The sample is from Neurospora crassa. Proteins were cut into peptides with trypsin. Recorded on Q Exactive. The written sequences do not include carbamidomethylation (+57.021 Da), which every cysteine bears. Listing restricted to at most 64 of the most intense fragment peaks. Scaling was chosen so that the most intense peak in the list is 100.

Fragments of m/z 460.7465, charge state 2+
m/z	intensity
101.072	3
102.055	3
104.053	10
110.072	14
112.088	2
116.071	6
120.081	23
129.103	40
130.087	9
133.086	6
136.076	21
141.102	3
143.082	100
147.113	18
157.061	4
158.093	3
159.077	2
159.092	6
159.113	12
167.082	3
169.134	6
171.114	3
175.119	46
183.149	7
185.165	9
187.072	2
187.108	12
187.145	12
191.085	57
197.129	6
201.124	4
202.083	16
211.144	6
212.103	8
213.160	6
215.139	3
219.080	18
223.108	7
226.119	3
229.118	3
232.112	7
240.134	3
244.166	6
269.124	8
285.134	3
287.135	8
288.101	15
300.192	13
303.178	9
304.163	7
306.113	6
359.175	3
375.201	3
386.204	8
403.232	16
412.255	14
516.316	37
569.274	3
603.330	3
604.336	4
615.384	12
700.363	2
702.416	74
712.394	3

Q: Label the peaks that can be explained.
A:
mz,ion
175.119,y1 +R
304.163,y2 +E
403.232,y3 +V
516.316,y4 +L
615.384,y5 +V
702.416,y6 +S
219.080,b2 +SM
306.113,b3 +S
158.093,y1-NH3
287.135,y2-NH3
386.204,y3-NH3
288.101,b3-H2O
191.085,a2
159.113,SV-CO internal
185.165,VL-CO internal
187.108,SV internal
201.124,VE-CO internal
213.160,VL internal
229.118,VE internal
300.192,SVL internal
102.055,E immonium
104.053,M immonium
112.088,R-NH3 immonium

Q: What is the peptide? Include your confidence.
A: SMSVLVER (prob. 0.99)

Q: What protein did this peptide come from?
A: Calcium-transporting ATPase (nca-1, Q1K909), residues 487 to 494.

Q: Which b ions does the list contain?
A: b2 and b3.